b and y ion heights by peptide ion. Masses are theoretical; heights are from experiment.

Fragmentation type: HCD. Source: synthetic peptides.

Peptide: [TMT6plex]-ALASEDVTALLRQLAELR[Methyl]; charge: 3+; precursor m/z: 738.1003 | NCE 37
189.1346[57] y1+
301.2073[29] b1+
302.2187[100] y2+
414.2914[18] b2+
431.2613[3] y3+
450.2747[1] y7++
485.3285[16] b3+
502.2984[8] y4+
506.8167[2] y8++
563.3588[1] y9++
572.3605[7] b4+
598.8773[2] y10++
615.3824[6] y5+
649.4012[1] y11++
698.9354[45] y12++
701.4031[9] b5+
735.4299[6] b12++
743.4410[12] y6+
756.4489[8] y13++
799.4592[5] b13++
816.4301[38] b6+
820.9702[2] y14++
856.0012[5] b14++
864.4861[7] y15++
891.5198[9] b15++
900.0047[9] y16++
915.4985[7] b7+
956.0411[40] b16++
956.5468[46] y17++
1012.5831[8] b17++
1087.5833[5] b9+
1200.6674[2] b10+

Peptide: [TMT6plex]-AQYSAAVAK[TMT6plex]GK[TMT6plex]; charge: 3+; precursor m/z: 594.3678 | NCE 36
301.2073[48] b1+
376.2757[100] y1+
429.2659[46] b2+
431.2997[37] y4++
433.2972[61] y2+
480.8340[23] y5++
516.3525[25] y6++
551.8711[15] y7++
592.3292[20] b3+
674.9031[26] b9++
676.9188[33] y9++
679.3613[21] b4+
703.4138[15] b10++
740.9481[39] y10++
750.3984[23] b5+
790.5551[22] y3+
821.4355[31] b6+
861.5922[25] y4+
920.5039[24] b7+

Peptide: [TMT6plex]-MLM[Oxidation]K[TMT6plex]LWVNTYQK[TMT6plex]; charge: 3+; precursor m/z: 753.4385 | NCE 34
361.2107[23] b1+
376.2757[80] y1+
474.2948[14] b2+
489.7977[16] b4++
504.3343[66] y2+
546.3397[43] b5++
621.3301[6] b3+
639.3793[59] b6++
667.3976[65] y3+
688.9136[50] b7++
745.9350[34] b8++
768.4453[48] y4+
796.4589[16] b9++
819.4926[16] y9++
877.9905[7] b10++
882.4882[100] y5+
981.5566[43] y6+
1167.6360[19] y7+

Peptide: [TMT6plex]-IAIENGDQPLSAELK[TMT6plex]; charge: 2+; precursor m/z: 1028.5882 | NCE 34
343.2543[84] b1+
376.2757[77] y1+
414.2914[100] b2+
489.3598[59] y2+
527.3754[68] b3+
618.4024[32] y3+
656.4180[58] b4+
689.4395[26] y4+
770.4610[26] b5+
776.4716[43] y5+
827.4824[11] b6+
889.5556[7] y6+
942.5094[97] b7+
986.6083[91] y7+
1070.5680[60] b8+
1114.6670[47] y8+
1167.6207[4] b9+
1229.6938[6] y9+
1280.7048[13] b10+
1286.7153[19] y10+
1367.7368[7] b11+
1400.7583[20] y11+
1438.7739[5] b12+
1529.8009[18] y12+
1567.8165[8] b13+
1642.8849[7] y13+
1680.9006[5] b14+
1713.9220[12] y14+

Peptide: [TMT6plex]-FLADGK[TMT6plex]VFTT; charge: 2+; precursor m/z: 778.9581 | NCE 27
221.1132[2] y2+
377.2386[39] b1+
490.3227[31] b2+
545.8367[24] b6++
561.3598[18] b3+
595.3709[55] b7++
668.9051[75] b8++
676.3867[100] b4+
719.4290[80] b9++
733.4082[4] b5+
824.5079[2] y5+
881.5294[70] y6+
996.5563[12] y7+
1067.5934[19] y8+
1090.6661[2] b6+
1180.6775[18] y9+
1189.7345[2] b7+

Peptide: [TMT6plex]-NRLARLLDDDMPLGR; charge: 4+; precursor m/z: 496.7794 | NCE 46
175.1190[100] y1+
221.6423[13] y4++
232.1404[32] y2+
250.6608[12] b2++
280.8504[16] b5+++
307.2028[4] b3++
318.5450[3] b6+++
342.7213[6] b4++
344.2131[10] b1+
345.2245[48] y3+
394.5821[27] b8+++
420.7719[7] b5++
432.9244[34] b9+++
442.2773[99] y4+
471.2667[67] b10+++
477.3139[3] b6++
500.3142[2] b2+
533.8560[6] b7++
573.3177[28] y5+
591.3694[14] b8++
648.8829[14] b9++
686.3561[3] y12++
688.3447[5] y6+
706.3964[34] b10++

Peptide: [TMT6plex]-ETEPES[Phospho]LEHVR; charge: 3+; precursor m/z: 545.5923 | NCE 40
175.1190[51] y1+
206.1268[9] y3++
274.1874[16] y2+
327.1901[2] y5++
359.2128[32] b1+
411.2463[36] y3+
460.2605[57] b2+
540.2889[35] y4+
589.3031[100] b3+
653.3729[7] y5+
686.3558[3] b4+
815.3984[4] b5+

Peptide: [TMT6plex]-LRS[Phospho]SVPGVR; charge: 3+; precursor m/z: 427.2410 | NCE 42
175.1190[81] y1+
214.6344[27] y4++
250.1813[59] b2++
274.1874[5] y2+
331.2088[27] y3+
333.6805[11] b3++
343.2543[20] b1+
377.1965[2] b4++
426.7307[2] b5++
428.2616[100] y4+
527.3300[6] y5+
614.3621[10] y6+